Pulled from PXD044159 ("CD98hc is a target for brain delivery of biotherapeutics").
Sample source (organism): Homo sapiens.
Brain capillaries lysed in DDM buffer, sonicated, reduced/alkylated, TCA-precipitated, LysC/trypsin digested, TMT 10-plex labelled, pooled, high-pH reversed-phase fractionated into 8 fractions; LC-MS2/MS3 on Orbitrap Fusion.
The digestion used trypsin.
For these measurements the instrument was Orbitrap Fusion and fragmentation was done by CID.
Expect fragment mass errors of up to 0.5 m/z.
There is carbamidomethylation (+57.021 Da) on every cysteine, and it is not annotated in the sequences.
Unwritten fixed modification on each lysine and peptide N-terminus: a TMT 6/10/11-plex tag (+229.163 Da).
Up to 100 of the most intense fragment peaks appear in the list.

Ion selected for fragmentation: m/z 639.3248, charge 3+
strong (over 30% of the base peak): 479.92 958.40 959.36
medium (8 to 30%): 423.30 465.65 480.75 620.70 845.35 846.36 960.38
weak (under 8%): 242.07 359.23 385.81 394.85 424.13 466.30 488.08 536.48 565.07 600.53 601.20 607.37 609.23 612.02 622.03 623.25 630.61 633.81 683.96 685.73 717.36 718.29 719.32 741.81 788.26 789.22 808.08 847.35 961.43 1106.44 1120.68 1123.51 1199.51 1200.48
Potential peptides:
#1 GEM[+15.9949]GPAGIP[+15.9949]GAP[+15.9949]GLMGAR (30%)
#2 something unlisted (70%)
Measured neutral mass: 1914.953 Da
Assignments: y9^2 (423.30); y10^2 (479.92); b13^2 (685.73); b7 or y9 (845.35); y10 or b8 (958.40)